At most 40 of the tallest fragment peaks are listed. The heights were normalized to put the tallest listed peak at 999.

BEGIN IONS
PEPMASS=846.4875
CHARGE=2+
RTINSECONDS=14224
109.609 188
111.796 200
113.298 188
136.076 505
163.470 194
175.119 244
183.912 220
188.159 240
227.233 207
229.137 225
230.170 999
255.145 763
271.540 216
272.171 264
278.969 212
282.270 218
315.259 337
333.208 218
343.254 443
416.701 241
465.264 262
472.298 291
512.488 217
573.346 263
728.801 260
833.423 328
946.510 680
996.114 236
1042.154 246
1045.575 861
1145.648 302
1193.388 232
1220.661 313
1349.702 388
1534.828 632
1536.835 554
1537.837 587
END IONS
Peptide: [TMT6plex]-LEETMLVVYLPR
Certainty: high, 99%
Intensity explained: 51% | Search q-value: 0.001 | Protein match: Antithrombin-III (SERPINC1, G1SIK0) | Location: 344-355 | Species: Oryctolagus cuniculus | Observed mass: 1690.960 Da | Residues whose order the peaks leave open: E3-M5, V8-L10
Ion assignments:
175.12  y1+
272.17  y2+
1220.66  y10+
1349.70  y11+
343.25  b1+
472.30  b2+
833.42  b5+
946.51  b6+
1045.58  b7+
255.15  y2-NH3+
315.26  a1+
573.35  a3+
136.08  immonium Y
230.17  intact tag

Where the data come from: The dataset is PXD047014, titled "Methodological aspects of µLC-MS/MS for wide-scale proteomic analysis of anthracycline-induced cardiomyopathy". Species of origin: Oryctolagus cuniculus. The study tests whether microflow LC-MS/MS can replace nanoflow LC-MS/MS for deep TMT-based proteomics, applied to rabbit left ventricular myocardium from severe daunorubicin-induced cardiomyopathy. Three daunorubicin-treated and three saline control rabbits were TMT-labelled, pooled, and analysed after 1D or 2D (high-pH fractionation) separation. Protease for the digest: trypsin. MS/MS on Q Exactive, fragmentation by HCD.